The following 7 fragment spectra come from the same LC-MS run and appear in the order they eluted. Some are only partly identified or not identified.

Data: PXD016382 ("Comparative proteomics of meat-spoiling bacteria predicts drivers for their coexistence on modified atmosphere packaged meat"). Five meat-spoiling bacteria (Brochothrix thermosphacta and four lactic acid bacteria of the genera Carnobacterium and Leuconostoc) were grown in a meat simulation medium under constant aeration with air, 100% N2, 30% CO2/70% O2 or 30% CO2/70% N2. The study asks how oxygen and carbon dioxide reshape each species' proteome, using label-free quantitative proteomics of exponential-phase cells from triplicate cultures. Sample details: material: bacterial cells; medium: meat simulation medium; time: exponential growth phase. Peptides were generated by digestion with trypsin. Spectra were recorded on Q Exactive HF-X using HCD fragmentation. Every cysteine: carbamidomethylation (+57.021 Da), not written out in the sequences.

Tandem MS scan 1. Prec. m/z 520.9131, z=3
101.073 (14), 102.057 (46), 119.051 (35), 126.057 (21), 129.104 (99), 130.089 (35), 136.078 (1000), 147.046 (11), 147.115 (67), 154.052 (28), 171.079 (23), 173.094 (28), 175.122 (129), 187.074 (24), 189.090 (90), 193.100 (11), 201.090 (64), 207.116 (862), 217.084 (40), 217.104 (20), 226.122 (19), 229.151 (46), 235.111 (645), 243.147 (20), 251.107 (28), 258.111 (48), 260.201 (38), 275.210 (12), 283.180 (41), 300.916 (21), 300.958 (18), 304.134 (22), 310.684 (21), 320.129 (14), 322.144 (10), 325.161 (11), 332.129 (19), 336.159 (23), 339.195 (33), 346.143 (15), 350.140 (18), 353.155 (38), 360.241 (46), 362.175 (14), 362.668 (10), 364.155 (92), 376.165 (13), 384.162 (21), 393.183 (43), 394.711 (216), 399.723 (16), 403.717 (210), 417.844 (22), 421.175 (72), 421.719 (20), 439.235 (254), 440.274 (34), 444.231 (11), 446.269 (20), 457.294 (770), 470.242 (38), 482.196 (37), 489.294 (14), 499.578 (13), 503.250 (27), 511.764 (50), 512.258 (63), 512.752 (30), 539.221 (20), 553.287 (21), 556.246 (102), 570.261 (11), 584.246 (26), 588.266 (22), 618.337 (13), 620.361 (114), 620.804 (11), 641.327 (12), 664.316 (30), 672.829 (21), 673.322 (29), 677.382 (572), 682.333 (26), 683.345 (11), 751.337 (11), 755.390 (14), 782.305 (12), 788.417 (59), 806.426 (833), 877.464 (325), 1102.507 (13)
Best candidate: SENKEYQEM[Oxidation]MKK
Est. probability: 0.50
Other possibilities: SENKEYQEMM[Oxidation]KK, 0.45
Localization is not certain.
Observed mass: 1559.717 Da
Peaks accounted for (top candidate):
imm(Q)	101.07
imm(E)	102.06
y1-H2O	129.10
y1-NH3	130.09
imm(Y)	136.08
y1	147.12
a2	189.09
b2	217.08
y2	275.21
b6^2	376.17
p-CH4SO^3	499.58
y4	553.29
b5-H2O	570.26
b5	588.27
y5-CH4SO	618.34
y5-H2O	664.32
y10^2	672.83
y5	682.33
b6	751.34
y8	1102.51
Probably co-isolated: YAEGYPGKR [z=2] - y1 175.12, b2 235.11, y3 360.24, b3 364.16, b4 421.18, y4 457.29, y5 620.36, y6 677.38, y7 806.43, y8 877.46

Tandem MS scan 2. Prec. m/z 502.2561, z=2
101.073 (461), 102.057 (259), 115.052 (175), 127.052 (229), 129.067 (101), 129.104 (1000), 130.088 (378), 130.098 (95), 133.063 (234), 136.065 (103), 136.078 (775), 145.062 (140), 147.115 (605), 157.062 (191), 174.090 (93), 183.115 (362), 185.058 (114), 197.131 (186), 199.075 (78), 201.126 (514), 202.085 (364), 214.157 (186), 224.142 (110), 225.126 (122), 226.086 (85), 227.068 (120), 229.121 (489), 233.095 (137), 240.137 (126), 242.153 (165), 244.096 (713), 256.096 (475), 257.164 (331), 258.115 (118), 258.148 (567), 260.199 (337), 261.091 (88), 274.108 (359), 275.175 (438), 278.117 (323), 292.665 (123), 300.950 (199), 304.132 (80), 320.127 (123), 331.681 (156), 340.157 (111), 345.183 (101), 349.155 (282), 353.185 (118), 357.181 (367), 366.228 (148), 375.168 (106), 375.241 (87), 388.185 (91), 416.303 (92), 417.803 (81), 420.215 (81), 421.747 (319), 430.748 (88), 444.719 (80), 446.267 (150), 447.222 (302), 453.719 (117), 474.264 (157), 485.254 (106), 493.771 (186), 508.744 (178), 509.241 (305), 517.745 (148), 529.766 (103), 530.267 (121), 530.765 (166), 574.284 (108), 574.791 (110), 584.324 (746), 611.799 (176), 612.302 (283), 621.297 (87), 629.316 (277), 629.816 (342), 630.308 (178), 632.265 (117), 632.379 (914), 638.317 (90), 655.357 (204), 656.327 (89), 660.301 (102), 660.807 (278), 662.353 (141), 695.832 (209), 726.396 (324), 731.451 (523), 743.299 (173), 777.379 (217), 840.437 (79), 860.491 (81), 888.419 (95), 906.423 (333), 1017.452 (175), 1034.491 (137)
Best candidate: YNAAPGTGPR
Est. probability: 0.90
Mods: none
Chemical formula: C43H66N14O14
Bonds covered: 4 of 9
Observed mass: 1002.498 Da
Peaks accounted for:
imm(Y)	136.08
b2-NH3	261.09
b2	278.12
y6^2	292.67
b3	349.16
y6	584.32
y7	655.36
y8	726.40
y9	840.44
Probably co-isolated: LDQLQEDSKGDQK [z=3] - y1 147.12, b2 229.12, y2 275.18, b3 357.18, y4 447.22, y6 662.35, y7 777.38, y8 906.42, y9 1034.49

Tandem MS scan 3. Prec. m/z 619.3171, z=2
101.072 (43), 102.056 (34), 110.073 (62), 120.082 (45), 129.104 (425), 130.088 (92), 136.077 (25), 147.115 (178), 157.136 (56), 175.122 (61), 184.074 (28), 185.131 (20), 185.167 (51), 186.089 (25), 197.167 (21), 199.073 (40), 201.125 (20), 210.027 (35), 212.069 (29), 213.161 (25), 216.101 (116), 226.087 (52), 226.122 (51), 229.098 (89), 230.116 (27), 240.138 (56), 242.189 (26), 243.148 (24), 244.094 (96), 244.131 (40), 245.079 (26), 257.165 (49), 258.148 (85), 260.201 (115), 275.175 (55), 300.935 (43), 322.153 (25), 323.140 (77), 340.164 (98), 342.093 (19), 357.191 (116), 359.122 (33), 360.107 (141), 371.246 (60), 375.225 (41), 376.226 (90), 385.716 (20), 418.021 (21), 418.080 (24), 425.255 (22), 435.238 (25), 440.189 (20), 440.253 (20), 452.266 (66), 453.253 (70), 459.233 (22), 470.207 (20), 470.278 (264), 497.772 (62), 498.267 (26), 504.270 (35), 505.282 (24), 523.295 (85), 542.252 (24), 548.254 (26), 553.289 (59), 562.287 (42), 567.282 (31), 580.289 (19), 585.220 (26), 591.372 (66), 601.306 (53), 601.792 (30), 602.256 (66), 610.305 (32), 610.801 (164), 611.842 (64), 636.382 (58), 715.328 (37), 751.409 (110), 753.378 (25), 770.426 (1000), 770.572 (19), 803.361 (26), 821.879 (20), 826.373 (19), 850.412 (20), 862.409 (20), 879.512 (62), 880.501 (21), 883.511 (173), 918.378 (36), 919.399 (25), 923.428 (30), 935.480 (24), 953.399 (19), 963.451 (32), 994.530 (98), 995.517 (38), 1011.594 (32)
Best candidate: NEDKDIFTQK
Est. probability: 0.99
Mods: none
Chemical formula: C53H84N14O20
Bonds covered: 9 of 9
Observed mass: 1236.620 Da
Peaks accounted for:
imm(Q)	101.07
imm(E)	102.06
imm(F)	120.08
y1-H2O	129.10
y1-NH3	130.09
y1	147.12
a2	216.10
b2-H2O	226.09
b2	244.09
y2-H2O	257.17
y2-NH3	258.15
y2	275.18
b3-NH3	342.09
b3	359.12
y3	376.23
y7^2	440.25
y8^2	497.77
y4-H2O	505.28
y4	523.30
y9-H2O^2	553.29
y9^2	562.29
b5-NH3	585.22
b5	602.26
p-H2O^2	610.31
p-NH3^2	610.80
y5	636.38
b6	715.33
y6	751.41
b7	862.41
y7	879.51
b8	963.45
y8	994.53

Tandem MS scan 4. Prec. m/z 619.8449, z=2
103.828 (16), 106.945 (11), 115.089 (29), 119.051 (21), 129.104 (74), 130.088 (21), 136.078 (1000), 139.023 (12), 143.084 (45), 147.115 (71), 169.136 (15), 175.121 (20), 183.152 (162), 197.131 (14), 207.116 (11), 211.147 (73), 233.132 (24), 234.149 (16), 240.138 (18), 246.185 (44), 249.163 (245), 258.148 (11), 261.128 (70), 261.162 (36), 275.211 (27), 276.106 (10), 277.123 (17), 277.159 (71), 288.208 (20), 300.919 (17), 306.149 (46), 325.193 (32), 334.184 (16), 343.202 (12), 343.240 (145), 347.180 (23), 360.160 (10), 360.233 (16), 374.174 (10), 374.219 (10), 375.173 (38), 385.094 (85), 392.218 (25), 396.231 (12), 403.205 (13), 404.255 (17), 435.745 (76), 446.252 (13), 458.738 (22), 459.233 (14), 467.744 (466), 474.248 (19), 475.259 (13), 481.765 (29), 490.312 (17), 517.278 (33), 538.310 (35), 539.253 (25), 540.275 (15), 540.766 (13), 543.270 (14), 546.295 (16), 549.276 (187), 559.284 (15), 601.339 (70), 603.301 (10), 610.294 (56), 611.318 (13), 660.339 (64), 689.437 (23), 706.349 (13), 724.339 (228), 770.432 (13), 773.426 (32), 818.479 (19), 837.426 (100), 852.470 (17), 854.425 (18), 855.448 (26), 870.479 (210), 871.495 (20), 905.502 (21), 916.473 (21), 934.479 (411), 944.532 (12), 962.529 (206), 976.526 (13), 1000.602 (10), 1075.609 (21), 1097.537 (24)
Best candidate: YLGSETALEKK
Est. probability: 0.99
Mods: none
Chemical formula: C55H91N13O19
Bonds covered: 8 of 10
Observed mass: 1237.675 Da
Peaks accounted for:
y1-H2O	129.10
y1-NH3	130.09
imm(Y)	136.08
y1	147.12
internal LGS-H2O	240.14
a2	249.16
internal LGS	258.15
y2	275.21
b2	277.16
b3	334.18
b4-H2O	403.21
y3	404.26
y9^2	481.77
y10^2	538.31
y6	689.44
y7	818.48
y8	905.50
y9	962.53
y10	1075.61
Probably co-isolated: AAYPINAM[Oxidation]GTSK [z=2] - b2 143.08, y2 234.15, b3 306.15, y4 392.22, y5 539.25, y6 610.29, y7 724.34, y8 837.43, y9 934.48, y10 1097.54

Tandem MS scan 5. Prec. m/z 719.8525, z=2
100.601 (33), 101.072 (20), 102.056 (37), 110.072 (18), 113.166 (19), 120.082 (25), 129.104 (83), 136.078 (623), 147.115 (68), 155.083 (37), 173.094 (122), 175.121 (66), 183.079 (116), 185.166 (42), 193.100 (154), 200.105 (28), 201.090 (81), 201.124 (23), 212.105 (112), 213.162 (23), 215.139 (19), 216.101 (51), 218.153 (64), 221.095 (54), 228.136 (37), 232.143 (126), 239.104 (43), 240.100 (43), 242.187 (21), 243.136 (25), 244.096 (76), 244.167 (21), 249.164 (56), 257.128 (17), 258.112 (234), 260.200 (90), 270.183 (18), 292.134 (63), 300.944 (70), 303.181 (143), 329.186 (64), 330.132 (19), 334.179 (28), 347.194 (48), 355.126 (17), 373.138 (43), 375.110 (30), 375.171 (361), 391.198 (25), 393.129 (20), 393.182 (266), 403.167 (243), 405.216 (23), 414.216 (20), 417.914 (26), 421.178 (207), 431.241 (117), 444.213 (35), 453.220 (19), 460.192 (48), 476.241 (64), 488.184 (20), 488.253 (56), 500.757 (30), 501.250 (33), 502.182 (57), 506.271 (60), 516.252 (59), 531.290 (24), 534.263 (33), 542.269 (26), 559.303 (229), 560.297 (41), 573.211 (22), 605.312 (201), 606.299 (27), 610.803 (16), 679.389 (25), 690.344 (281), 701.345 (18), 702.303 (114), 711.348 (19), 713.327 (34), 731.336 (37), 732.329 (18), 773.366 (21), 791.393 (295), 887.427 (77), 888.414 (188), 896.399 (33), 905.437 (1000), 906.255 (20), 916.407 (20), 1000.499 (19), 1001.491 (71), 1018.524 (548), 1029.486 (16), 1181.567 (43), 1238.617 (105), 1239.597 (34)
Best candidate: EAGYINTMQQAGR
Est. probability: 0.99
Mods: none
Chemical formula: C59H95N19O21S
Bonds covered: 11 of 12
Observed mass: 1437.690 Da
Peaks accounted for:
imm(Q)	101.07
a1	102.06
imm(Y)	136.08
a2	173.09
y1	175.12
b2-H2O	183.08
internal GY-CO	193.10
internal QA	200.11
b2	201.09
internal NT	216.10
internal GY	221.10
internal IN	228.14
y2	232.14
b3-H2O	240.10
internal QQ	257.13
b3	258.11
internal AGY	292.13
y3	303.18
internal INT	329.19
internal GYI	334.18
a4	393.18
b4-H2O	403.17
internal AGYI	405.22
y4-NH3	414.22
b4	421.18
y4	431.24
y8-H2O^2	444.21
y8^2	453.22
y9-H2O^2	500.76
y9-NH3^2	501.25
a5	506.27
b5-H2O	516.25
b5	534.26
y5	559.30
y11-H2O^2	610.80
y6	690.34
b7-NH3	732.33
y7	791.39
y8-H2O	887.43
y8-NH3	888.41
y8	905.44
y9-NH3	1001.49
y9	1018.52
y11	1238.62

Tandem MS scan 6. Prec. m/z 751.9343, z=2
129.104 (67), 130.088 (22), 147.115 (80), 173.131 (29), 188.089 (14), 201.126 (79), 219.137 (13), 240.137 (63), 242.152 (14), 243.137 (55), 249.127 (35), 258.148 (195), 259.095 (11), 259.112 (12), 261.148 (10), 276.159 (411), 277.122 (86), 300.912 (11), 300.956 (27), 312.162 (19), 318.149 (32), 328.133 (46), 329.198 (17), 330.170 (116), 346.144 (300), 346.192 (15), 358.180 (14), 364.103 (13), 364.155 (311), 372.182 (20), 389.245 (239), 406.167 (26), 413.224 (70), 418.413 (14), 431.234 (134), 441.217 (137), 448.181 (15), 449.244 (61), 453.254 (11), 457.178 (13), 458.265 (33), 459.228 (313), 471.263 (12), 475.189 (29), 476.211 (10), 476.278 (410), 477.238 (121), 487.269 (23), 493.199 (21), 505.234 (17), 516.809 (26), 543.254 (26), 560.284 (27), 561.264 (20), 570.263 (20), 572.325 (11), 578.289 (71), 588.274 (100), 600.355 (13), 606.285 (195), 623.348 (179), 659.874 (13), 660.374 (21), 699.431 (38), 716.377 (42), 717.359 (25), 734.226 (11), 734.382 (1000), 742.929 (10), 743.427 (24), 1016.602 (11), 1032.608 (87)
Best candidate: LAGTQPHVVIGTPGR
Est. probability: 0.90
Mods: none
Chemical formula: C66H111N21O19
Bonds covered: 7 of 14
Observed mass: 1501.854 Da
Peaks accounted for:
b3	242.15
y3	329.20
y4-NH3	413.22
b5-H2O	453.25
b5	471.26
y5	487.27
y10^2	516.81
y11-NH3^2	572.33
y6	600.36
y13^2	659.87
y7	699.43
p-H2O^2	742.93
p-NH3^2	743.43
b10	1016.60
y10	1032.61

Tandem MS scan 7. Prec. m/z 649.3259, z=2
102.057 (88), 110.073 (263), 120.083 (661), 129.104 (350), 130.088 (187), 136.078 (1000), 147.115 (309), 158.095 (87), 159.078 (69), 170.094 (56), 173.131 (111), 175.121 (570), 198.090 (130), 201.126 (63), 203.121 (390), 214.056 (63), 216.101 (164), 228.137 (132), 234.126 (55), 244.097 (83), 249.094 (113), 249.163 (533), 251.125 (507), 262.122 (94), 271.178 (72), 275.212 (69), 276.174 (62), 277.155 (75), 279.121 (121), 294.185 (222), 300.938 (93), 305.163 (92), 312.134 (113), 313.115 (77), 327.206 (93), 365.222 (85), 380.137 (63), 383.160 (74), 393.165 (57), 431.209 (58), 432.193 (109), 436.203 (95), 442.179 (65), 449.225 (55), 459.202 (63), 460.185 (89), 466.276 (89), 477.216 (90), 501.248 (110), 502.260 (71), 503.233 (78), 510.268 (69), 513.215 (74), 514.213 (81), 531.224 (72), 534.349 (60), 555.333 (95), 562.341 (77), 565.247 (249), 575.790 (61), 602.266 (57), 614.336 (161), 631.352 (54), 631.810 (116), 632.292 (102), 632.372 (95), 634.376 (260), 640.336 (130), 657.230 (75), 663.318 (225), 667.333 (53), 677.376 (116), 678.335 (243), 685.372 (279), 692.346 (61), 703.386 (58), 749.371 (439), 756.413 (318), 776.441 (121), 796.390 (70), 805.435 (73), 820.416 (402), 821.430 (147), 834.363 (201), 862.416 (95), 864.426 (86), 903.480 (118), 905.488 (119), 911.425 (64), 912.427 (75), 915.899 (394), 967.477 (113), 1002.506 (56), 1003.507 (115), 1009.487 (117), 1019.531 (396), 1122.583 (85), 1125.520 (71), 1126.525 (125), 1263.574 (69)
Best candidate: FMNEVDTWKK
Est. probability: 0.99
Mods: none
Chemical formula: C59H88N14O17S
Bonds covered: 8 of 9
Observed mass: 1296.637 Da
Peaks accounted for:
imm(E)	102.06
imm(F)	120.08
y1-H2O	129.10
y1-NH3	130.09
y1	147.12
a2	251.13
y2	275.21
b2	279.12
b3	393.17
y8^2	510.27
y4	562.34
y9^2	575.79
y5	677.38
y6	776.44
y7	905.49
y8-NH3	1002.51
y8	1019.53